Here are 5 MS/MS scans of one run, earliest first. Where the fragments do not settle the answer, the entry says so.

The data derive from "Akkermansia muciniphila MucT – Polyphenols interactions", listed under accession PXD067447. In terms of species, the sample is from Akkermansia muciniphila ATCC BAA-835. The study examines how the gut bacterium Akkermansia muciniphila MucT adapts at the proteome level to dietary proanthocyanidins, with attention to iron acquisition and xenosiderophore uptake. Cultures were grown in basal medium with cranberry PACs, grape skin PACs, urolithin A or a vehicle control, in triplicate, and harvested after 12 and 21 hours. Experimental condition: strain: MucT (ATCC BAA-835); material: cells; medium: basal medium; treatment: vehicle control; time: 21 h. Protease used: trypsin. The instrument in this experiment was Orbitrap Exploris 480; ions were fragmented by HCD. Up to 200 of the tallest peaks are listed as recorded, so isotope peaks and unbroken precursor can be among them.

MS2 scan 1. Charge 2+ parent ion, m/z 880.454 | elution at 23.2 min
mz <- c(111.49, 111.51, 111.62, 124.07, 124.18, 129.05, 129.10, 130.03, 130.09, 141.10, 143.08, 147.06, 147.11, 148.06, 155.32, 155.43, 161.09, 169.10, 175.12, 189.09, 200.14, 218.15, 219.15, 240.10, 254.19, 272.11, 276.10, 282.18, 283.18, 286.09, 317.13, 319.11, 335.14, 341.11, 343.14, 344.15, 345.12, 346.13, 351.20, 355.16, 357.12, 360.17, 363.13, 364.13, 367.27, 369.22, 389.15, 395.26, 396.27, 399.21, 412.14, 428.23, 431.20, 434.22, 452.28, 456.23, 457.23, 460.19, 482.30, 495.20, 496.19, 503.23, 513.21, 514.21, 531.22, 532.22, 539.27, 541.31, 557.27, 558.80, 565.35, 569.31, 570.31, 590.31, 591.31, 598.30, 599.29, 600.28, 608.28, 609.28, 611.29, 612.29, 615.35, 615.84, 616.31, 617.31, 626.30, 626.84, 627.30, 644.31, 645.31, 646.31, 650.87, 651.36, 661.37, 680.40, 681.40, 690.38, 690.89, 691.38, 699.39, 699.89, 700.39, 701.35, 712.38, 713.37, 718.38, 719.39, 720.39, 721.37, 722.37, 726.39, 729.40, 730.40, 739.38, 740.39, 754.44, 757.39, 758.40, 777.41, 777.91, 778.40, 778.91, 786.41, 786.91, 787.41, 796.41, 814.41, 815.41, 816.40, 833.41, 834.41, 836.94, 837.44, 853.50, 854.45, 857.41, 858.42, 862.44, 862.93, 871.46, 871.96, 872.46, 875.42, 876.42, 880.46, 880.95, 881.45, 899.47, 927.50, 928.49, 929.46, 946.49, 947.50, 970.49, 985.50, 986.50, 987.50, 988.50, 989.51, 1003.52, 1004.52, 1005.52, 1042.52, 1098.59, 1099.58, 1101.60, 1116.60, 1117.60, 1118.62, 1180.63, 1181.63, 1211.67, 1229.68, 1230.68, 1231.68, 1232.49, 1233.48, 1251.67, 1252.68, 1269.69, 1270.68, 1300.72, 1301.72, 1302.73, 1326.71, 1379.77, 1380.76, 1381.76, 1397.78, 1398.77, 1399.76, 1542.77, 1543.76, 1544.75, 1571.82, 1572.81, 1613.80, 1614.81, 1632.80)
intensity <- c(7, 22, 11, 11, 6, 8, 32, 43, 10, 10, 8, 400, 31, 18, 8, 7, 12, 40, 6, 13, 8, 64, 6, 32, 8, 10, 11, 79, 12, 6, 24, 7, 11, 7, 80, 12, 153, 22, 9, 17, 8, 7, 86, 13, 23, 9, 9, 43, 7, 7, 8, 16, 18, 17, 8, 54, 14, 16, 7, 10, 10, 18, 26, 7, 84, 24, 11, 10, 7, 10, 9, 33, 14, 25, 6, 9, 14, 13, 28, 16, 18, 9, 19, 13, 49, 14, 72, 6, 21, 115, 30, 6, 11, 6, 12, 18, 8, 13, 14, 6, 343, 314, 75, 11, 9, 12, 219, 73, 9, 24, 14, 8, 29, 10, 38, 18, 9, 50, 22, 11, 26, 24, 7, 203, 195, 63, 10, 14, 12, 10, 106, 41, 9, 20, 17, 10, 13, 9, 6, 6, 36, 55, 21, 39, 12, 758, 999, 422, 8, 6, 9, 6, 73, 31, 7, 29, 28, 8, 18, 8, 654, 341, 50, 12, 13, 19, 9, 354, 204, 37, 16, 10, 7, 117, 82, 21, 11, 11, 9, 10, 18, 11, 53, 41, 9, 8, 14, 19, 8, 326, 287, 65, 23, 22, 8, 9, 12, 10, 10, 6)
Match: STC(+71.04)PALIGLDGARSEAK, probability 90%
Modifications: propionamide on C3 | Elemental formula: C73H126N22O26S | Explained intensity: 83% | Observed mass: 1758.893 Da
Assignments: 129.10 -> y1-H2O, 130.09 -> y1-NH3, 141.10 -> internal-PA-CO, 147.11 -> y1, 161.09 -> a2, 169.10 -> internal-PA, 189.09 -> b2, 200.14 -> y2-H2O, 218.15 -> y2, 219.15 -> y2 isotope, 272.11 -> internal-C(+71.04)P, 276.10 -> internal-TC(+71.04), 282.18 -> internal-PAL, 283.18 -> internal-PAL isotope, 335.14 -> a3, 343.14 -> internal-C(+71.04)PA, 344.15 -> internal-C(+71.04)PA isotope, 345.12 -> b3-H2O, 346.13 -> b3-H2O isotope, 363.13 -> b3, 364.13 -> b3 isotope, 395.26 -> internal-PALI, 396.27 -> internal-PALI isotope, 434.22 -> y4, 456.23 -> internal-C(+71.04)PAL, 457.23 -> internal-C(+71.04)PAL isotope, 460.19 -> b4, 503.23 -> a5, 513.21 -> b5-H2O, 514.21 -> b5-H2O isotope, 531.22 -> b5, 532.22 -> b5 isotope, 558.80 -> y11(2+), 615.35 -> y12(2+), 616.31 -> a6, 617.31 -> a6 isotope, 626.30 -> b6-H2O, 627.30 -> b6-H2O isotope, 644.31 -> b6, 645.31 -> b6 isotope, 646.31 -> b6 2nd isotope, 650.87 -> y13(2+), 651.36 -> y13(2+) isotope, 661.37 -> y6, 690.38 -> y14-H2O(2+), 690.89 -> y14-H2O(2+) isotope, 699.39 -> y14(2+), 699.89 -> y14(2+) isotope, 700.39 -> y14(2+) 2nd isotope, 701.35 -> y7-NH3, 718.38 -> y7, 719.39 -> y7 isotope, 720.39 -> y7 2nd isotope, 729.40 -> a7, 730.40 -> a7 isotope, 739.38 -> b7-H2O, 740.39 -> b7-H2O isotope, 757.39 -> b7, 758.40 -> b7 isotope, 777.41 -> y15-H2O(2+), 777.91 -> y15-NH3(2+), 786.41 -> y15(2+), 786.91 -> y15(2+) isotope, 787.41 -> y15(2+) 2nd isotope, 796.41 -> b8-H2O, 814.41 -> b8, 815.41 -> b8 isotope, 833.41 -> y8, 834.41 -> y8 isotope, 836.94 -> y16(2+), 880.46 -> p(2+), 880.95 -> p(2+) isotope, 881.45 -> p(2+) 2nd isotope, 927.50 -> b9, 946.49 -> y9, 947.50 -> y9 isotope, 985.50 -> y10-H2O, 986.50 -> y10-H2O isotope, 987.50 -> y10-H2O 2nd isotope, 1003.52 -> y10, 1004.52 -> y10 isotope, 1005.52 -> y10 2nd isotope, 1042.52 -> b10, 1098.59 -> y11-H2O, 1099.58 -> y11-NH3, 1116.60 -> y11, 1117.60 -> y11 isotope, 1211.67 -> y12-H2O, 1229.68 -> y12, 1230.68 -> y12 isotope, 1231.68 -> y12 2nd isotope, 1300.72 -> y13, 1301.72 -> y13 isotope, 1302.73 -> y13 2nd isotope, 1379.77 -> y14-H2O, 1397.78 -> y14, 1398.77 -> y14 isotope, 1542.77 -> b15, 1543.76 -> b15 isotope, 1571.82 -> y15, 1572.81 -> y15 isotope, 1613.80 -> b16, 1614.81 -> b16 isotope

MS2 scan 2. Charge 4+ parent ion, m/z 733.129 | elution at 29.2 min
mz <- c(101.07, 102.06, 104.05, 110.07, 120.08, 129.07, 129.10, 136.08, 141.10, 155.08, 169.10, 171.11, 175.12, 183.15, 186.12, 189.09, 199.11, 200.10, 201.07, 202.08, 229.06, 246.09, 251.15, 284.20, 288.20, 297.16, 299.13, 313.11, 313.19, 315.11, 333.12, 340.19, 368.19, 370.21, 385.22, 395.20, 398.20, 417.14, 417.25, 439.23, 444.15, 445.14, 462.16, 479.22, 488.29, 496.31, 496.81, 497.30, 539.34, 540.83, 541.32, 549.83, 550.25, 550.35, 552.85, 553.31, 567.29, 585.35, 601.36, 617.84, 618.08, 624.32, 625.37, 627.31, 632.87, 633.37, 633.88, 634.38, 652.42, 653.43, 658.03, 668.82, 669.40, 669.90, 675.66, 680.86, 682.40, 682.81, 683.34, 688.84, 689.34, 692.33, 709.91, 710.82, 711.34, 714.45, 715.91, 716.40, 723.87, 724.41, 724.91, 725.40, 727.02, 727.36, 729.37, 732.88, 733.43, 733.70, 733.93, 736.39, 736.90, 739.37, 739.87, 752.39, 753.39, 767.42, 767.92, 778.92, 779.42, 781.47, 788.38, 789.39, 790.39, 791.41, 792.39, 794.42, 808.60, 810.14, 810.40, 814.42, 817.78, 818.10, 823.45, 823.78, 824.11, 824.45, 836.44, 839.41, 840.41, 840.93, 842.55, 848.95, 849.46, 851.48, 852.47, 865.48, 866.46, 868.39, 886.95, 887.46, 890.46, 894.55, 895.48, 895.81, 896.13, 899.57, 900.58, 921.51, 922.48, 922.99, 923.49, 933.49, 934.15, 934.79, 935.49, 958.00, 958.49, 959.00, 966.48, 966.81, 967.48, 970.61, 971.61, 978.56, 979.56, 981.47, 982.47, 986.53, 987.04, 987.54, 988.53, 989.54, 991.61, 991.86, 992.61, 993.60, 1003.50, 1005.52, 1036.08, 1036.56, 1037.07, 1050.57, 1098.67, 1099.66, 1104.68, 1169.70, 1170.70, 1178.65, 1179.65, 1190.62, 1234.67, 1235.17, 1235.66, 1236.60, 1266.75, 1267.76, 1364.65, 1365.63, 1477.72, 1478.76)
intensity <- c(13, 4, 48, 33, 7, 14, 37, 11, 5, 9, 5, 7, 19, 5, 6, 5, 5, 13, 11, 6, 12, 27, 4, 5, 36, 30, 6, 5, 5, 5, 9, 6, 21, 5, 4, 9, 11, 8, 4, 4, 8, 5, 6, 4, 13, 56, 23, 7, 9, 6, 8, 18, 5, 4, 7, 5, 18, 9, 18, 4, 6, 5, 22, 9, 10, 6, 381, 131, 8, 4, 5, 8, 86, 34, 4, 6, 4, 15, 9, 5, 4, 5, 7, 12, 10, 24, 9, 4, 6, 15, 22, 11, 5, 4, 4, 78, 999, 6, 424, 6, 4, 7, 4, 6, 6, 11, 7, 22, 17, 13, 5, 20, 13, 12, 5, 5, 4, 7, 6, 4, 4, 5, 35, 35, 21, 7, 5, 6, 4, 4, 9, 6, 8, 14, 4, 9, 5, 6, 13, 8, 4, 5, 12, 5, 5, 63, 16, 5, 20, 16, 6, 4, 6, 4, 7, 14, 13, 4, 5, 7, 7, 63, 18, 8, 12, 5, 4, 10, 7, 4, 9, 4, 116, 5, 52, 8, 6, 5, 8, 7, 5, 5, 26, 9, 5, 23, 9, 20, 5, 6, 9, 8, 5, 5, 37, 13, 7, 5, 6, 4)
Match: MNSEPSNVVKFYN(+0.98)GEQIPLELHKVR, probability 98%
Modifications: deamidation on N13 | Elemental formula: C130H205N35O40S | Explained intensity: 18% | Observed mass: 2928.487 Da
Assignments: 101.07 -> immonium Q, 102.06 -> immonium E, 104.05 -> immonium M, 110.07 -> immonium H, 120.08 -> immonium F, 136.08 -> immonium Y, 175.12 -> y1, 229.06 -> b2-NH3, 246.09 -> b2, 299.13 -> internal-PSN, 313.19 -> internal-NVV, 315.11 -> b3-H2O, 333.12 -> b3, 398.20 -> internal-PSNV, 444.15 -> b4-H2O, 445.14 -> b4-NH3, 462.16 -> b4, 496.31 -> y8(2+), 539.34 -> y4, 552.85 -> y9(2+), 625.37 -> internal-PSNVVK, 652.42 -> y5, 653.43 -> y5 isotope, 658.03 -> y16(3+), 709.91 -> y12(2+), 767.42 -> y13(2+), 767.92 -> y13(2+) isotope, 781.47 -> y6, 823.45 -> y21(3+), 823.78 -> y21(3+) isotope, 824.11 -> y21(3+) 2nd isotope, 824.45 -> y21(3+) 3rd isotope, 848.95 -> y14(2+), 849.46 -> y14(2+) isotope, 866.46 -> y22(3+), 894.55 -> y7, 895.48 -> y23(3+), 895.81 -> y23(3+) isotope, 922.48 -> y15(2+), 922.99 -> y15(2+) isotope, 923.49 -> y15(2+) 2nd isotope, 933.49 -> y24(3+), 986.53 -> y16(2+), 991.61 -> y8, 992.61 -> y8 isotope, 993.60 -> y8 2nd isotope, 1036.08 -> y17(2+), 1104.68 -> y9, 1234.67 -> y21(2+), 1235.17 -> y21(2+) isotope, 1235.66 -> y21(2+) 2nd isotope

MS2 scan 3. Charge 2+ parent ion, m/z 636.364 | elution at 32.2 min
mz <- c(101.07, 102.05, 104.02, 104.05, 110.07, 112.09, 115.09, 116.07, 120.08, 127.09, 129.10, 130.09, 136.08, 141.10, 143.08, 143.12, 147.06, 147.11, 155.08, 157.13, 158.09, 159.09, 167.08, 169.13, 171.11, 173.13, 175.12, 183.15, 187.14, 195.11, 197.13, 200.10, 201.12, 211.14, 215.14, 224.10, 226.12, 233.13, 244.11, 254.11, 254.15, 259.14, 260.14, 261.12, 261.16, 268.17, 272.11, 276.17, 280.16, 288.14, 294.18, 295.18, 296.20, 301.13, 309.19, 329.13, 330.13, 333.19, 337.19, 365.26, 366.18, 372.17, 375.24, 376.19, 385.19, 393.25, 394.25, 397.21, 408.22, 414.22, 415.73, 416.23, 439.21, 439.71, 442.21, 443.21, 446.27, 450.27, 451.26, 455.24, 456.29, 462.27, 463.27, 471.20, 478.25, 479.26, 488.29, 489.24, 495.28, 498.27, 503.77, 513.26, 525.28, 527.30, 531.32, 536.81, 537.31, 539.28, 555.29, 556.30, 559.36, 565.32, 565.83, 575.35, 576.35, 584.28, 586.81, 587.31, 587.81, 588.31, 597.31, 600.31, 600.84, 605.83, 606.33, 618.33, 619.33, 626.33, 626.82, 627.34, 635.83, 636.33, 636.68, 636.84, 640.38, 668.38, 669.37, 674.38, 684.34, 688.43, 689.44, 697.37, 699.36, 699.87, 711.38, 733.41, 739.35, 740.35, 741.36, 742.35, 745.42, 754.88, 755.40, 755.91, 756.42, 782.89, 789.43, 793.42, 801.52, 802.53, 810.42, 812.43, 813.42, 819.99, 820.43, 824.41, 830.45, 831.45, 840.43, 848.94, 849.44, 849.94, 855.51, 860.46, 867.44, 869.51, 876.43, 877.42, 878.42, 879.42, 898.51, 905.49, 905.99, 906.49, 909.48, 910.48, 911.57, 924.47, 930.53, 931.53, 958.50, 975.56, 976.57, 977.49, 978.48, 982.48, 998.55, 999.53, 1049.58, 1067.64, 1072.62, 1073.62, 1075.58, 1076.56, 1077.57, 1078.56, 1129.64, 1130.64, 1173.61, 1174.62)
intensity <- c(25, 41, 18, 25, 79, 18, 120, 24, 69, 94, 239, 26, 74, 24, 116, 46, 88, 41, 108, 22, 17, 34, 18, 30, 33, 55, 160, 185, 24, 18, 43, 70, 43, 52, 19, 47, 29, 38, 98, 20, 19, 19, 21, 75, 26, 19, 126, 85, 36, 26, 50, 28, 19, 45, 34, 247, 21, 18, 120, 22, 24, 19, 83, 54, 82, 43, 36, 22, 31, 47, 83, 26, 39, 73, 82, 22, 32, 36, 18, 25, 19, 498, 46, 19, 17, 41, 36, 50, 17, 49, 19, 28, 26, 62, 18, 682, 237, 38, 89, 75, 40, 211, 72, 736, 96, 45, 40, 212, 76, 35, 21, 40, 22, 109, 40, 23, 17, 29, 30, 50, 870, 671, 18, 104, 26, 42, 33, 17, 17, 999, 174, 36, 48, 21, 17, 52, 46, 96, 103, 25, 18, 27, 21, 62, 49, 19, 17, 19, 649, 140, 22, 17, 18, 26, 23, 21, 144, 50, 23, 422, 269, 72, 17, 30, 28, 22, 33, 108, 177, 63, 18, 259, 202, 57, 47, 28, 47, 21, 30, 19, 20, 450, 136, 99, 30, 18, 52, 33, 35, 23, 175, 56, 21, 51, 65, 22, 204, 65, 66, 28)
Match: AAGPC(+71.04)LLLSVTR, probability 90%
Modifications: propionamide on C5 | Elemental formula: C55H98N16O16S | Explained intensity: 46% | Observed mass: 1270.713 Da
Assignments: 112.09 -> immonium R-NH3, 115.09 -> a2, 127.09 -> internal-GP-CO, 143.08 -> b2, 155.08 -> internal-GP, 158.09 -> y1-NH3, 173.13 -> internal-LS-CO, 175.12 -> y1, 200.10 -> b3, 201.12 -> internal-LS, 226.12 -> internal-AGP, 244.11 -> internal-PC(+71.04)-CO, 259.14 -> y2-NH3, 260.14 -> internal-C(+71.04)L-CO, 272.11 -> internal-PC(+71.04), 276.17 -> y2, 288.14 -> internal-C(+71.04)L, 329.13 -> internal-GPC(+71.04), 330.13 -> internal-GPC(+71.04) isotope, 375.24 -> y3, 385.19 -> internal-PC(+71.04)L, 442.21 -> internal-GPC(+71.04)L, 443.21 -> a5, 462.27 -> y4, 463.27 -> y4 isotope, 471.20 -> b5, 488.29 -> y8(2+), 498.27 -> internal-PC(+71.04)LL, 536.81 -> y9(2+), 537.31 -> y9(2+) isotope, 565.32 -> y10(2+), 565.83 -> y10(2+) isotope, 575.35 -> y5, 576.35 -> y5 isotope, 584.28 -> b6, 600.84 -> y11(2+), 669.37 -> a7, 688.43 -> y6, 689.44 -> y6 isotope, 697.37 -> b7, 801.52 -> y7, 802.53 -> y7 isotope, 975.56 -> y8, 976.57 -> y8 isotope, 1072.62 -> y9, 1073.62 -> y9 isotope, 1129.64 -> y10, 1130.64 -> y10 isotope

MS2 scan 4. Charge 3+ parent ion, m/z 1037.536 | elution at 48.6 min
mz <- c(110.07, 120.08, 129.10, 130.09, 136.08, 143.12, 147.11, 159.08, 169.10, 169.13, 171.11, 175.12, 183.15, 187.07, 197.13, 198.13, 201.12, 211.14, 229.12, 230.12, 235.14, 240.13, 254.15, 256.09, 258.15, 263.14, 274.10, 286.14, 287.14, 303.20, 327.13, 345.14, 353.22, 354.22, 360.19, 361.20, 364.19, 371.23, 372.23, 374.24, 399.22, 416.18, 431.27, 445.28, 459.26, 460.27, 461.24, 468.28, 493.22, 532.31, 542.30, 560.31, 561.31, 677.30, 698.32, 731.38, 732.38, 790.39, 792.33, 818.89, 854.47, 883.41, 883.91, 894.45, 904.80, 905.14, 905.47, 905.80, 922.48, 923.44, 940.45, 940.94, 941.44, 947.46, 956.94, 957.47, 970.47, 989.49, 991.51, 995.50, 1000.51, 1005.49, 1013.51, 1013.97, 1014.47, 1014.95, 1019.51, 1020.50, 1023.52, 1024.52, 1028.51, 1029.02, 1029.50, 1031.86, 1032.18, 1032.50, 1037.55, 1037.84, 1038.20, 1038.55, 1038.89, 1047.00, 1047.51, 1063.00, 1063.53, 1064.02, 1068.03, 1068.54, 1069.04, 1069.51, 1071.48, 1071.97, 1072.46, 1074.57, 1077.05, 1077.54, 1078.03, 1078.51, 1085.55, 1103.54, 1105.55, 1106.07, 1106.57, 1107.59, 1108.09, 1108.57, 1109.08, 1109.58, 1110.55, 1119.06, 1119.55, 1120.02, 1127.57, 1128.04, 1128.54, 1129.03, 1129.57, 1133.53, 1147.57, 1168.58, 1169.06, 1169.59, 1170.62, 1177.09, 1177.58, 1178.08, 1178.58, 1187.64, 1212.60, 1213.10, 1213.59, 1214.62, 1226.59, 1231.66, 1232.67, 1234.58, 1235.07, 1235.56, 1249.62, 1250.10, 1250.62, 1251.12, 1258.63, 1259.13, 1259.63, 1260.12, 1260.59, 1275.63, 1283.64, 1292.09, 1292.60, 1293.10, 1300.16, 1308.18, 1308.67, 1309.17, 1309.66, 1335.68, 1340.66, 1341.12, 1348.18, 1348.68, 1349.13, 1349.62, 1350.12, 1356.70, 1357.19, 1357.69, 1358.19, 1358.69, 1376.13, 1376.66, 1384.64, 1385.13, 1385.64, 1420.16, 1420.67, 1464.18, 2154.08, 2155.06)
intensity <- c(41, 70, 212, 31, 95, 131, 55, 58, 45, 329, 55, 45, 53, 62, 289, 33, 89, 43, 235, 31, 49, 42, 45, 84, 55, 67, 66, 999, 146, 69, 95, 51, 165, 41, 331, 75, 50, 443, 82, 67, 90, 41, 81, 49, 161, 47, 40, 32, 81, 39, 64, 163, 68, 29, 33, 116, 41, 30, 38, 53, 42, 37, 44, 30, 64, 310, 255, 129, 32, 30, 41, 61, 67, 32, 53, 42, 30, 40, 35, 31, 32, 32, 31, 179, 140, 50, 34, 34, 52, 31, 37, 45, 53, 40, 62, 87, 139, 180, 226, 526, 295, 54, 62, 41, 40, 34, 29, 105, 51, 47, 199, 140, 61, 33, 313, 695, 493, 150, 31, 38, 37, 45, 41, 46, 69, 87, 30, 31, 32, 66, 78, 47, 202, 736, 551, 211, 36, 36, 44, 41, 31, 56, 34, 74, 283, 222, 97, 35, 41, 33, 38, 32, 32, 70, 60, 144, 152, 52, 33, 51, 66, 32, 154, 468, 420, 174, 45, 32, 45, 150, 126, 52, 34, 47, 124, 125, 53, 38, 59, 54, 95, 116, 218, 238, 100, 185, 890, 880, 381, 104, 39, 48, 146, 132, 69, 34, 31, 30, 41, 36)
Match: LDGLPVYVTPGSCGLGT(-18.01)LSM(+15.99)FLNTCKAAGVK, probability 10%; alternatively LDGLPVYVTPGSCGLGTLSM(+15.99)FLNT(-18.01)CKAAGVK, probability 10%; alternatively LDGLPVYVTPGS(-18.01)CGLGTLSM(+15.99)FLNTCKAAGVK, probability 5%; alternatively LDGLPVYVTPGSCGLGTLS(-18.01)M(+15.99)FLNTCKAAGVK, probability 5%
The fragments leave the site open.
Observed mass: 3109.586 Da
Assignments, assuming the first: 120.08 -> immonium F, 129.10 -> y1-H2O, 130.09 -> y1-NH3, 136.08 -> immonium Y, 147.11 -> y1, 201.12 -> a2, 229.12 -> b2, 254.15 -> internal-LGT(-18.01), 258.15 -> a3, 286.14 -> b3, 287.14 -> b3 isotope, 303.20 -> y3, 360.19 -> internal-PVY, 361.20 -> internal-PVY isotope, 364.19 -> internal-YVT, 371.23 -> a4, 372.23 -> a4 isotope, 374.24 -> y4, 399.22 -> b4, 445.28 -> y5, 459.26 -> internal-PVYV, 460.27 -> internal-PVYV isotope, 461.24 -> internal-YVTP, 560.31 -> internal-PVYVT, 561.31 -> internal-PVYVT isotope, 947.46 -> y19-H2O(2+), 1019.51 -> y21-H2O(2+), 1028.51 -> y21(2+), 1029.02 -> y21(2+) isotope, 1031.86 -> p-NH3(3+), 1068.03 -> y22-H2O(2+), 1068.54 -> y22-NH3(2+), 1069.04 -> y22-NH3(2+) isotope, 1077.05 -> y22(2+), 1119.06 -> y23-NH3(2+), 1127.57 -> y23(2+), 1168.58 -> y24-NH3(2+), 1177.09 -> y24(2+), 1249.62 -> y25-H2O(2+), 1250.10 -> y25-NH3(2+), 1258.63 -> y25(2+), 1308.18 -> y26(2+), 1308.67 -> y26(2+) isotope, 1309.17 -> y26(2+) 2nd isotope, 1309.66 -> y26(2+) 3rd isotope, 1348.18 -> y27-NH3(2+), 1348.68 -> y27-NH3(2+) isotope, 1356.70 -> y27(2+)

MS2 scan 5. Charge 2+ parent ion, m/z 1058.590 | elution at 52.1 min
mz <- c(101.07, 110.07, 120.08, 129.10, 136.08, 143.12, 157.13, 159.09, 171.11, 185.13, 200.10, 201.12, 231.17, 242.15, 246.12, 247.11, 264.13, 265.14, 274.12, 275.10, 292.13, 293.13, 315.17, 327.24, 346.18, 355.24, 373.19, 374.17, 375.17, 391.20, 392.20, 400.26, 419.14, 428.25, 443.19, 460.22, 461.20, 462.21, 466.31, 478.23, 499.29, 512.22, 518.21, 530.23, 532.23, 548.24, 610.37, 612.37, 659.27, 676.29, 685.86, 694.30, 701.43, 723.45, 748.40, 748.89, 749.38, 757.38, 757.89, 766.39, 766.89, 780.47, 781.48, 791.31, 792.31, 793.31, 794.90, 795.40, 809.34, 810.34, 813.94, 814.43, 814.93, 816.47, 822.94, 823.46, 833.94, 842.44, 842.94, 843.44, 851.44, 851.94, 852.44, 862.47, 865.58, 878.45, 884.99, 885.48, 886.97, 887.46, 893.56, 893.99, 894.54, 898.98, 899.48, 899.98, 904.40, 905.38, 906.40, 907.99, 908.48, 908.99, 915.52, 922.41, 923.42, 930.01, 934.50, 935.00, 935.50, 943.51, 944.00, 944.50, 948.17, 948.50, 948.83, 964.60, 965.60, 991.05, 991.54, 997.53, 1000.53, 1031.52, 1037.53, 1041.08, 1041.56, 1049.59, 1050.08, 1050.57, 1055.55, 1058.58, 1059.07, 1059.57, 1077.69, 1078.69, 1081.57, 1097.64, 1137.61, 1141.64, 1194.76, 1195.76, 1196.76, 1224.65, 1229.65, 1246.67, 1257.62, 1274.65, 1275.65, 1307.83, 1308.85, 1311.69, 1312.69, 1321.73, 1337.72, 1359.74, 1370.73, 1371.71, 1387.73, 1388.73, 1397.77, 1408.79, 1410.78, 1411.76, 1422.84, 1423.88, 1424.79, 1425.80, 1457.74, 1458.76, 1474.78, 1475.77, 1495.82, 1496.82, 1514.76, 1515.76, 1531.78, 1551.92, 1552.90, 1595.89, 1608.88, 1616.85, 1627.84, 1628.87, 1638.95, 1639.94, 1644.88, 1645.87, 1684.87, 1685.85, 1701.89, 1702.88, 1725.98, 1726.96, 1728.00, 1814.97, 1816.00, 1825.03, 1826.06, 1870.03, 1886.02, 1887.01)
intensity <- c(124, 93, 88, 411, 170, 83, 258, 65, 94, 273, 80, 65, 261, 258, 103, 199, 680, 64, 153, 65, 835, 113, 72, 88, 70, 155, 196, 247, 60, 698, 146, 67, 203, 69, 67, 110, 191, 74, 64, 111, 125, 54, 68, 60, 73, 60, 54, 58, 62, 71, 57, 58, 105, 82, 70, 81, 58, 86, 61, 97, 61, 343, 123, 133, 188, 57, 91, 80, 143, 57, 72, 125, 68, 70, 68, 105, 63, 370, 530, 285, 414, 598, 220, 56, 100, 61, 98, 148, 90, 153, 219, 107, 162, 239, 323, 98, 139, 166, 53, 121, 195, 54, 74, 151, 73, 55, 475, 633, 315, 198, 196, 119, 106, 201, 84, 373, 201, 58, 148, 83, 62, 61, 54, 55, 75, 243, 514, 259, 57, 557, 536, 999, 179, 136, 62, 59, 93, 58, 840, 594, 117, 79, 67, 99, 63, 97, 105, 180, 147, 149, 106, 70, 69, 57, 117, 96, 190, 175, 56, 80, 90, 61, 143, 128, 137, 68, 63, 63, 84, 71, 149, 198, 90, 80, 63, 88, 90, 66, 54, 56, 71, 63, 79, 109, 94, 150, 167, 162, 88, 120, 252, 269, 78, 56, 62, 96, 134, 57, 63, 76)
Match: QYVSSEDIPRVLSGLGIAIV, probability 99%
Modifications: none | Elemental formula: C95H158N24O30 | Explained intensity: 58% | Observed mass: 2115.165 Da
Assignments: 101.07 -> a1, 136.08 -> immonium Y, 143.12 -> internal-GL-CO, 157.13 -> internal-IA-CO, 171.11 -> internal-GL, 185.13 -> internal-IA, 201.12 -> internal-LS, 231.17 -> y2, 242.15 -> internal-GIA, 264.13 -> a2, 265.14 -> a2 isotope, 274.12 -> b2-H2O, 275.10 -> b2-NH3, 292.13 -> b2, 293.13 -> b2 isotope, 315.17 -> internal-SGLG, 355.24 -> internal-LGIA, 373.19 -> b3-H2O, 374.17 -> b3-NH3, 375.17 -> b3-NH3 isotope, 391.20 -> b3, 392.20 -> b3 isotope, 419.14 -> internal-SSED, 460.22 -> b4-H2O, 461.20 -> b4-NH3, 462.21 -> b4-NH3 isotope, 466.31 -> internal-IPRV, 478.23 -> b4, 548.24 -> b5-NH3, 610.37 -> internal-PRVLSG, 676.29 -> b6-H2O, 685.86 -> b12-NH3(2+), 694.30 -> b6, 757.38 -> b14-H2O(2+), 757.89 -> b14-H2O(2+) isotope, 766.39 -> b14(2+), 766.89 -> b14(2+) isotope, 791.31 -> b7-H2O, 792.31 -> b7-NH3, 793.31 -> b7-NH3 isotope, 809.34 -> b7, 810.34 -> b7 isotope, 813.94 -> b15-H2O(2+), 814.43 -> b15-NH3(2+), 814.93 -> b15-NH3(2+) isotope, 822.94 -> b15(2+), 842.44 -> b16-H2O(2+), 842.94 -> b16-NH3(2+), 843.44 -> b16-NH3(2+) isotope, 851.44 -> b16(2+), 851.94 -> b16(2+) isotope, 852.44 -> b16(2+) 2nd isotope, 898.98 -> b17-H2O(2+), 899.48 -> b17-NH3(2+), 899.98 -> b17-NH3(2+) isotope, 904.40 -> b8-H2O, 905.38 -> b8-NH3, 907.99 -> b17(2+), 922.41 -> b8, 923.42 -> b8 isotope, 934.50 -> b18-H2O(2+), 935.00 -> b18-NH3(2+), 935.50 -> b18-NH3(2+) isotope, 943.51 -> b18(2+), 991.05 -> b19-H2O(2+), 991.54 -> b19-NH3(2+), 1049.59 -> p-H2O(2+), 1050.08 -> p-NH3(2+), 1194.76 -> y12, 1195.76 -> y12 isotope, 1196.76 -> y12 2nd isotope, 1257.62 -> b11-NH3, 1274.65 -> b11, 1307.83 -> y13, 1370.73 -> b12-NH3, 1387.73 -> b12, 1388.73 -> b12 isotope, 1457.74 -> b13-NH3, 1474.78 -> b13, 1475.77 -> b13 isotope, 1514.76 -> b14-NH3, 1515.76 -> b14-NH3 isotope, 1531.78 -> b14, 1551.92 -> y15, 1627.84 -> b15-NH3, 1638.95 -> y16, 1639.94 -> y16 isotope, 1644.88 -> b15, 1645.87 -> b15 isotope, 1684.87 -> b16-NH3, 1701.89 -> b16, 1702.88 -> b16 isotope, 1725.98 -> y17, 1814.97 -> b17, 1825.03 -> y18, 1886.02 -> b18, 1887.01 -> b18 isotope